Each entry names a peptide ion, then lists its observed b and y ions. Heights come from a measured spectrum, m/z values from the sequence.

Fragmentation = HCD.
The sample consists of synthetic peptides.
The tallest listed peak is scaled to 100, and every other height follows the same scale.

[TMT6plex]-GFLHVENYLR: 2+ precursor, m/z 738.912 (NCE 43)
547.344  100 [b3] | 175.119  70 [y1] | 434.260  64 [b2]
684.403  45 [b4] | 287.192  35 [b1] | 565.309  26 [y4]
456.761  25 [b6++] | 288.203  22 [y2] | 513.782  18 [b7++]
793.420  15 [y6] | 392.239  13 [b5++] | 930.479  13 [y7]
694.352  11 [y5] | 451.266  8 [y3] | 783.471  7 [b5]
1026.557  7 [b7] | 1043.563  5 [y8] | 595.314  4 [b8++]
912.514  3 [b6] | 1190.632  3 [y9]

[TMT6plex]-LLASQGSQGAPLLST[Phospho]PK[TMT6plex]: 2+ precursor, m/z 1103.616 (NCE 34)
473.328  100 [y2] | 1142.637  21 [b10] | 343.254  16 [b1]
527.375  15 [b3] | 376.276  14 [y1] | 456.338  14 [b2]
1071.600  12 [b9] | 742.466  9 [b5] | 614.407  8 [b4]
1014.578  8 [b8] | 886.520  5 [b7] | 799.488  4 [b6]
1352.774  4 [b12] | 1465.858  4 [b13] | 1064.595  2 [y7]

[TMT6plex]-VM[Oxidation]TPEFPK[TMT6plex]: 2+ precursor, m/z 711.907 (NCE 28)
473.328  100 [y2] | 329.239  80 [b1] | 846.492  48 [y5]
577.322  35 [b3] | 620.397  32 [y3] | 476.274  24 [b2]
376.276  12 [y1] | 803.417  12 [b5] | 950.485  12 [b6]
947.540  8 [y6] | 1094.575  8 [y7] | 423.750  5 [y5++]
749.440  3 [y4]

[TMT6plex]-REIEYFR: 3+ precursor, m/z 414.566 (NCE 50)
175.119  100 [y1] | 193.639  51 [b1++] | 258.161  45 [b2++]
322.187  27 [y2] | 485.251  18 [y3] | 515.314  10 [b2]
614.293  9 [y4] | 386.271  8 [b1] | 314.703  7 [b3++]
379.224  7 [b4++] | 727.377  4 [y5] | 628.398  3 [b3]
757.441  2 [b4] | 856.420  2 [y6]

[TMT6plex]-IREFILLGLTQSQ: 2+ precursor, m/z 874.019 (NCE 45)
147.076  100 [y1] | 586.374  77 [b8++] | 234.108  73 [y2]
501.321  73 [b6++] | 888.550  67 [b5] | 1171.740  59 [b8]
1001.635  57 [b6] | 775.466  44 [b4] | 343.254  40 [b1]
859.488  37 [y8] | 499.355  30 [b2] | 557.863  30 [b7++]
628.398  24 [b3] | 972.572  24 [y9] | 1114.719  17 [b7]

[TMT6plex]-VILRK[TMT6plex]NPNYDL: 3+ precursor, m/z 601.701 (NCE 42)
442.323  100 [b2] | 329.239  86 [b1] | 555.407  41 [b3]
132.102  21 [y1] | 681.391  21 [y9++] | 247.129  20 [y2]
697.456  20 [b8++] | 534.887  18 [b5++] | 737.933  18 [y10++]
356.258  12 [b4++] | 591.908  11 [b6++] | 621.288  11 [y5]
711.508  9 [b4] | 836.501  7 [b10++] | 1361.774  5 [y9]

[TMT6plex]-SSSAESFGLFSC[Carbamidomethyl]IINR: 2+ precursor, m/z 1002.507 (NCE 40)
175.119  100 [y1] | 982.468  80 [b8] | 691.346  57 [b5]
1095.552  54 [b9] | 317.202  48 [b1] | 778.378  44 [b6]
491.266  42 [b3] | 562.303  32 [b4] | 404.234  28 [b2]
1313.667  25 [y11] | 1079.567  20 [y9] | 762.393  18 [y6]
925.446  18 [b7] | 909.461  17 [y7] | 402.246  14 [y3]
1242.620  12 [b10] | 289.162  11 [y2] | 515.330  11 [y4]
1226.635  10 [y10] | 1022.545  9 [y8]

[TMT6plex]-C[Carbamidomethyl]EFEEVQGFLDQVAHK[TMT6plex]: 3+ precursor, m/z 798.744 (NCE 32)
584.372  100 [y3] | 513.335  68 [y2] | 924.397  62 [b5]
1023.465  54 [b6] | 376.276  50 [y1] | 926.526  33 [y6]
683.440  32 [y4] | 1151.524  32 [b7] | 1208.546  30 [b8]
257.171  24 [y2++] | 292.690  21 [y3++] | 795.354  21 [b4]
1355.614  19 [b9] | 463.766  16 [y6++] | 1039.610  16 [y7]
406.253  15 [y5++] | 622.353  14 [y9++] | 811.499  14 [y5]
520.309  13 [y7++] | 1583.725  13 [b11] | 666.312  12 [b3]
1243.700  11 [y9] | 342.224  10 [y4++] | 519.243  9 [b2]
593.843  7 [y8++] | 1468.698  7 [b10] | 686.383  6 [y10++]
1009.978  6 [b15++] | 390.201  4 [b1] | 938.494  4 [y14++]
735.917  3 [y11++] | 1186.678  3 [y8] | 1711.783  3 [b12]
800.438  2 [y12++] | 1003.015  2 [y15++] | 1371.758  2 [y10]
1810.852  2 [b13] | 1881.889  2 [b14] | 864.960  1 [y13++]